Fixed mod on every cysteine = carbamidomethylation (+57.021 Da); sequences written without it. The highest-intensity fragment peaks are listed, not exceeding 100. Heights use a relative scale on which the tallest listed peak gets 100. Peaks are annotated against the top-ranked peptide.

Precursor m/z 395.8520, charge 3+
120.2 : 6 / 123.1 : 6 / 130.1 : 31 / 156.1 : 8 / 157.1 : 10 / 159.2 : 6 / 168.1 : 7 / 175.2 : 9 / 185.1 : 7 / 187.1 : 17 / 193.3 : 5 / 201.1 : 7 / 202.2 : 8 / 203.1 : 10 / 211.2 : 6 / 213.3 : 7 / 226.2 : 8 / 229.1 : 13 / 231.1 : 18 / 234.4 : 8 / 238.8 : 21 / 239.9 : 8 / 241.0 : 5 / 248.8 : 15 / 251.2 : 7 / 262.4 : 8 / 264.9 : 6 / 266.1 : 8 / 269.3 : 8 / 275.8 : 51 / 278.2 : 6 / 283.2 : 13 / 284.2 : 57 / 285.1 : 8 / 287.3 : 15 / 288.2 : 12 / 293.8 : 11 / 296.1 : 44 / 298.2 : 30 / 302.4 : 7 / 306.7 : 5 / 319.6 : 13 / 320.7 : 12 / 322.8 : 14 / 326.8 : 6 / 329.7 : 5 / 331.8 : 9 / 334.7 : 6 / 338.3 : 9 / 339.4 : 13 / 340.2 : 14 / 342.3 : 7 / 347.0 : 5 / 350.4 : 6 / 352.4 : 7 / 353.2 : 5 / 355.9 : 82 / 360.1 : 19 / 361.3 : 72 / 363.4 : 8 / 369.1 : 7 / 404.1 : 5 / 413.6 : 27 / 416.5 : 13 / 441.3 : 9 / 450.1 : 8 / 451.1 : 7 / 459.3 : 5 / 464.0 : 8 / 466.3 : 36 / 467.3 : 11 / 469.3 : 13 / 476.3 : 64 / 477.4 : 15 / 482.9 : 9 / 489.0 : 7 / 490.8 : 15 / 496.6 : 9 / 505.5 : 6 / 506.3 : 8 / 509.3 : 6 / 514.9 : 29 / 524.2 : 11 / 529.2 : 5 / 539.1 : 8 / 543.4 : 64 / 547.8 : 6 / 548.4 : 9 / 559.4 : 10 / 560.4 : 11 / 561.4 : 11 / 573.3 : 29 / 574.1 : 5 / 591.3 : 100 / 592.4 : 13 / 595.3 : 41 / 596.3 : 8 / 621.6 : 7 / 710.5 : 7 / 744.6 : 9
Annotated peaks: 159.2: imm. W, 175.2: y1, 238.8: y3 2+, 251.2: b2, 296.1: y4 2+, 298.2: b5 2+, 331.8: y5 2+, 338.3: b3, 355.9: b6 2+, 361.3: y2, 413.6: b7 2+, 476.3: y3, 477.4: y3 13C, 524.2: b4, 591.3: y4, 592.4: y4 13C, 595.3: b5, 596.3: b5 13C, 710.5: b6
Candidates:
1) LHSWADDWR | secure, 99%
Calculated monoisotopic mass: 1184.5363 Da; Error: -1.8 ppm; Matched intensity: 38%; Cleavages seen: 7 of 8; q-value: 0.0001

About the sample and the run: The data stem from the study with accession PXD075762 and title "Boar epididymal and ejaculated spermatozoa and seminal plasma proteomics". The sample originates from Sus scrofa domesticus. Sample details: strain: Pietrain; material: epididymal spermatozoa; health: mature fertile; fraction: gel band 14; extract: SDS extraction, SDS-PAGE in-gel tryptic digest. Proteins were digested with trypsin. The instrument was LTQ Orbitrap Velos, and the fragmentation method was CID. Low-resolution MS/MS; allow 0.5 m/z on fragment masses.